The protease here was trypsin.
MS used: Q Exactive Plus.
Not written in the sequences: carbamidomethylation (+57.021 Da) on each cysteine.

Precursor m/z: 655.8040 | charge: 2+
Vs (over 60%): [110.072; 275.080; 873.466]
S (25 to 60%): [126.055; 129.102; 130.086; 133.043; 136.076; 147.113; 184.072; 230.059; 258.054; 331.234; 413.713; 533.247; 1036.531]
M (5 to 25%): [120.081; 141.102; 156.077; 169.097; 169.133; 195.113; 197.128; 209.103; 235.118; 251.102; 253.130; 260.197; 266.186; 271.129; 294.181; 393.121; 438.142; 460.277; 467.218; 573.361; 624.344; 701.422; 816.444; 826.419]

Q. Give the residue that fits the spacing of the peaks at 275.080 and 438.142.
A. The match is tyrosine (Y): gap 163.062, residue mass 163.063.

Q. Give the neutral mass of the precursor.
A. (m/z − 1.00728) × 2 = 1309.593 Da.

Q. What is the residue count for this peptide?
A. Length: 11 residues.

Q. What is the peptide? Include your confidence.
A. CNYGDQLEALK
Certainty: 0.99

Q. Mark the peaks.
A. 275.080: b2; 873.466: y8; 129.102: y1-H2O; 133.043: a1; 136.076: imm. Y; 147.113: y1; 1036.531: y9; 331.234: y3; 258.054: b2-NH3; 130.086: y1-NH3; 460.277: y4; 816.444: y7; 260.197: y2; 573.361: y5; 438.142: b3; 701.422: y6